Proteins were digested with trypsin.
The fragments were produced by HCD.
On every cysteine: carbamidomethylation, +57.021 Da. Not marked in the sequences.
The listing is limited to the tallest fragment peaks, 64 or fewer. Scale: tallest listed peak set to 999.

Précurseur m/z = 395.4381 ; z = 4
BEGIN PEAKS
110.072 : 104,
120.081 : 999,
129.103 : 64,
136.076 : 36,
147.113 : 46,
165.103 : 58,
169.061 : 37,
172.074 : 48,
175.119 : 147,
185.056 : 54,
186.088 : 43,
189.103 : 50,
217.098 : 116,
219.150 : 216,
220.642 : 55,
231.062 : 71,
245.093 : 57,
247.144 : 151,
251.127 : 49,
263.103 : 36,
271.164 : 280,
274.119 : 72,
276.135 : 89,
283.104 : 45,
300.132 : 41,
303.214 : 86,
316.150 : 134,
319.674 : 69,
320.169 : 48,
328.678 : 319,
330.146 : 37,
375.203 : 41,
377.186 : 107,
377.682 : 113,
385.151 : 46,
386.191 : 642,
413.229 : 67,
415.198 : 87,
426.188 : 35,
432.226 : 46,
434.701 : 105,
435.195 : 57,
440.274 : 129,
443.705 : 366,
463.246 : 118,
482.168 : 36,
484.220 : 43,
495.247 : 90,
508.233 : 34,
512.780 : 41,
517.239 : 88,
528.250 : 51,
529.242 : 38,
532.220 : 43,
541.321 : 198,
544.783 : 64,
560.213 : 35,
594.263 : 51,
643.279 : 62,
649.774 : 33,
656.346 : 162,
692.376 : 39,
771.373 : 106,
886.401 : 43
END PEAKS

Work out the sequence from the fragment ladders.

Converting the precursor at m/z 395.4381 (4+) to neutral mass gives 1577.723 Da.

The y series goes from the C-terminus, and its starting value is water plus a proton (19.018):
y1 147.113: +128.095 = K
y2 303.214: +156.101 = R
y3 440.274: +137.060 = H
y4 541.321: +101.047 = T
y5 656.346: +115.025 = D
y6 771.373: +115.027 = tentatively D
y7 886.401: +115.028 = D
Taking the last y ion from MH+ leaves 692.33 = an open gap

Start at 1.007 (a proton) and follow the b series from the N-terminus:
b2 247.144: +246.137 = a gap that may be F + V (this step gives no order)
b3 375.203: +128.059 = Q
b4 432.226: +57.023 = G

Joining the ladders at b 432.226 and y 886.401: 261.11 = a gap that may be F + N (this step gives no order)

That gives {246.137}QG{261.11}D{115.027}DTHRK; these steps do not settle the rest.

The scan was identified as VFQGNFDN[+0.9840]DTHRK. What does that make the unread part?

VF weighs 246.137, for the gap of 246.137.
NF weighs 261.111, for the gap of 261.11.
N[+0.9840] weighs 115.027, for the gap of 115.027.
Total: 1577.722 Da calculated, 1577.723 Da from the precursor.

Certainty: almost certain
Marked peaks: 110.07 = H immonium, 120.08 = F immonium, 129.10 = y1-H2O, 147.11 = y1, 186.09 = internal QG, 219.15 = a2, 220.64 = y3(2+), 231.06 = internal DN[+0.9840], 247.14 = b2, 263.10 = internal FD, 271.16 = y4(2+), 276.14 = internal FQ, 300.13 = internal QGN, 303.21 = y2, 319.67 = y5-H2O(2+), 328.68 = y5(2+), 375.20 = b3, 377.19 = y6-H2O(2+), 377.68 = y6-NH3(2+), 386.19 = y6(2+), 415.20 = b4-NH3, 432.23 = b4, 434.70 = y7-H2O(2+), 435.20 = y7-NH3(2+), 440.27 = y3, 443.71 = y7(2+), 508.23 = y8-H2O(2+), 517.24 = y8(2+), 529.24 = b5-NH3, 541.32 = y4, 594.26 = y10-NH3(2+), 656.35 = y5, 771.37 = y6, 886.40 = y7